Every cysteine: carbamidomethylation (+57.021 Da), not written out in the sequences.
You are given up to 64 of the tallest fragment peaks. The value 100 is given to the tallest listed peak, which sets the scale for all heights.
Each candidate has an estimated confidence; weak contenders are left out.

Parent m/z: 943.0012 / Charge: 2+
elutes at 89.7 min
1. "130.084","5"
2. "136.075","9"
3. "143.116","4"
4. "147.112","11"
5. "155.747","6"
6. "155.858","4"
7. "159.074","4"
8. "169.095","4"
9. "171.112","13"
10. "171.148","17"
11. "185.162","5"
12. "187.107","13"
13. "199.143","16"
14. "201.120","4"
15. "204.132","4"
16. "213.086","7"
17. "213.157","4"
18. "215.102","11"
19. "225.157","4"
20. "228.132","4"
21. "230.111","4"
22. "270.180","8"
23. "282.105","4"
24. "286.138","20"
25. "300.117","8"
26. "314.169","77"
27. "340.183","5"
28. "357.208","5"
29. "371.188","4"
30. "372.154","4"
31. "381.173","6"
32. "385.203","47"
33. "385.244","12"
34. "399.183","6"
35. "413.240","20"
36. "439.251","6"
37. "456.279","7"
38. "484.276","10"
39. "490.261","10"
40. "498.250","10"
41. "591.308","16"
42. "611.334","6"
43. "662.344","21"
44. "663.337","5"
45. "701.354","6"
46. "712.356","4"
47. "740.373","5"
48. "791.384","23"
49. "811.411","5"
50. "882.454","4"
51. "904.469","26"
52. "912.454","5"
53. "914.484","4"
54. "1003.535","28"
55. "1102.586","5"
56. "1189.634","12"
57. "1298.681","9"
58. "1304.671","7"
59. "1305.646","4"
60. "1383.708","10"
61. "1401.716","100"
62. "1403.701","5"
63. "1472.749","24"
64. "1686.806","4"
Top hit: VVDVAPDSVVIEATGTQGK
Reliability: confident, 99%
Could also be: none found
Modifications: none
Molecular formula: C81H137N21O30
Theoretical neutral mass: 1883.9840 Da
Error: +2.0 ppm
Explained intensity: 84%
Observed mass: 1883.988 Da
Residues whose order the peaks leave open: S8-V9, G15-Q17
Fragment ions: 130.084: y1-NH3; 143.116: VA-CO internal; 147.112: y1; 159.074: TG internal; 169.095: AP internal; 171.112: VA internal; 171.148: a2; 185.162: VI-CO internal; 187.107: y2-NH3; 199.143: b2; 204.132: y2; 213.086: PD internal; 213.157: VI internal; 215.102: VD internal; 230.111: TQ internal; 282.105: PDS-H2O internal; 286.138: DVA internal; 300.117: PDS internal; 314.169: b3; 385.203: VDVA internal; 385.244: a4; 399.183: PDSV internal; 413.240: b4; 456.279: a5; 484.276: b5; 490.261: y5; 498.250: PDSVV internal; 591.308: y6; 611.334: PDSVVI internal; 662.344: y7; 701.354: y14^2; 791.384: y8; 882.454: b9; 904.469: y9; 1003.535: y10; 1189.634: y12; 1304.671: y13; 1383.708: y14-H2O; 1401.716: y14; 1472.749: y15

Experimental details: Proteolytic enzyme: trypsin. Which instrument and fragmentation? Q Exactive Plus and HCD.